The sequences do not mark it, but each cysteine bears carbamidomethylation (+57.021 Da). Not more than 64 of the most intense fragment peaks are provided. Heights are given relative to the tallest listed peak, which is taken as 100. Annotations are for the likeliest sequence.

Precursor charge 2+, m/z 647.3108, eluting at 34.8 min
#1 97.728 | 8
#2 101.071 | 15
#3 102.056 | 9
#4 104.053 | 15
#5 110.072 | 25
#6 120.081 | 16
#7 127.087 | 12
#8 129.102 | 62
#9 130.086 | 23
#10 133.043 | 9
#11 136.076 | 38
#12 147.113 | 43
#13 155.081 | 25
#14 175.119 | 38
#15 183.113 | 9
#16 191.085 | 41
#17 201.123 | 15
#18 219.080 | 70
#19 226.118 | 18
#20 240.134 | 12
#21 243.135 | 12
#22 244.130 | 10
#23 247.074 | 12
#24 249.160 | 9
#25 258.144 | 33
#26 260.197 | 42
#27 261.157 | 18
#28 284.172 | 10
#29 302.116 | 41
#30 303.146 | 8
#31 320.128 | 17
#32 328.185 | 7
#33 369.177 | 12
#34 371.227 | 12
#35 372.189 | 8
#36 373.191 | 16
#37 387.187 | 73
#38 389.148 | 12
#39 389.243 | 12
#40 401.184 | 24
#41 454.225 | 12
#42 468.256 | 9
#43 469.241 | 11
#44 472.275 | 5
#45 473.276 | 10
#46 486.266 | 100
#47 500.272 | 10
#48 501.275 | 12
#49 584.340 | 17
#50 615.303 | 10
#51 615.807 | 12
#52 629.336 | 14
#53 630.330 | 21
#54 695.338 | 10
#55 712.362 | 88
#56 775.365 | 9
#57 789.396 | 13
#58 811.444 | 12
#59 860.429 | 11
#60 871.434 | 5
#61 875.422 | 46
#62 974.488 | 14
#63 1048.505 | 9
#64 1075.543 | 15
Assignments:
y1	147.113
y2	261.157
y4	486.266
y5	615.303
y6	712.362
y7	875.422
y8	974.488
y9	1075.543
b2	219.080
b3	320.128
y1-H2O	129.102
y1-NH3	130.086
y2-NH3	244.130
y3-NH3	372.189
y4-H2O	468.256
y4-NH3	469.241
y6-NH3	695.338
b2-CH4SO	155.081
b3-H2O	302.116
b4-H2O	401.184
a2	191.085
int(TV-H2O)	183.113
int(TV)	201.123
int(PQ)	226.118
imm Q	101.071
imm E	102.056
imm M	104.053
imm Y	136.076
Proposed peptides: {"M(ox)ATVYPEPQNK": 0.99}
Molecular formula: C56H88N14O19S
Precursor error: -0.0 ppm
Backbone bonds with an ion: 8 of 10
Protein match: NADP-dependent malic enzyme (Me1, P06801)
Protein positions: 526-536
Species: Mus musculus
Residues whose order the peaks leave open: M1-A2, P8-Q9

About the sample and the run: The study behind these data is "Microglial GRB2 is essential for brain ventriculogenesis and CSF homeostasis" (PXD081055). The biological source of the sample is Mus musculus. Experimental condition: material: whole brain; genotype: wild type (Grb2 fl/fl control). Proteins were digested with trypsin. Data were collected with HCD fragmentation on Q Exactive Plus.